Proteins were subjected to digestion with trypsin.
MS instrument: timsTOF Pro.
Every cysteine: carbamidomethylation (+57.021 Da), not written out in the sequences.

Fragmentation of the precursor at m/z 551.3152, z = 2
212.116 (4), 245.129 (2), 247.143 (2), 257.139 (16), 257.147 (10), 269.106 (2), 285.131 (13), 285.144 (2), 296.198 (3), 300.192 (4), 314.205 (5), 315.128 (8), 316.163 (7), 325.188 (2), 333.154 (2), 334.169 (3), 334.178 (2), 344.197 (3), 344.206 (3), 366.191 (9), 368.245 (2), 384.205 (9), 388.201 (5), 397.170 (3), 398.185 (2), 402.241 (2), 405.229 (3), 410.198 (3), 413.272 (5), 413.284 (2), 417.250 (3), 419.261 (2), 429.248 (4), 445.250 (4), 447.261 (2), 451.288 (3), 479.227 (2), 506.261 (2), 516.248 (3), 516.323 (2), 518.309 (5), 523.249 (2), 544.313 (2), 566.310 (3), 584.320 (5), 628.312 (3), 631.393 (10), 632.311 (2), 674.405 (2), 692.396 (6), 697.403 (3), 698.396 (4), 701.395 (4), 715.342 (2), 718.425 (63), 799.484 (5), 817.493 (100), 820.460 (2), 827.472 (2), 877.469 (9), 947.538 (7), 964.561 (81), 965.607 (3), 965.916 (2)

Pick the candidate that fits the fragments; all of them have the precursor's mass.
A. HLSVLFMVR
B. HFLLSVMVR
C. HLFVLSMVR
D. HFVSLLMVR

Answer: D
The matched b and y ions number 3 for A, 5 for B, 3 for C and 10 for D.

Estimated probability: 99%
Identified fragments: 245.129 (int(LM)) | 247.143 (int(FV)) | 257.139 (a2+) | 285.131 (b2+) | 296.198 (int(SLL-H2O)) | 300.192 (int(VSL)) | 314.205 (int(SLL)) | 316.163 (int(FVS-H2O)) | 334.178 (int(FVS)) | 344.197 (int(LMV)) | 366.191 (b3-H2O+) | 384.205 (b3+) | 388.201 (y3-NH3+) | 405.229 (y3+) | 413.272 (int(VSLL)) | 445.250 (int(SLLM)) | 447.261 (int(FVSL)) | 518.309 (y4+) | 566.310 (b5-H2O+) | 584.320 (b5+) | 631.393 (y5+) | 697.403 (b6+) | 701.395 (y6-NH3+) | 718.425 (y6+) | 799.484 (y7-H2O+) | 817.493 (y7+) | 947.538 (y8-NH3+) | 964.561 (y8+)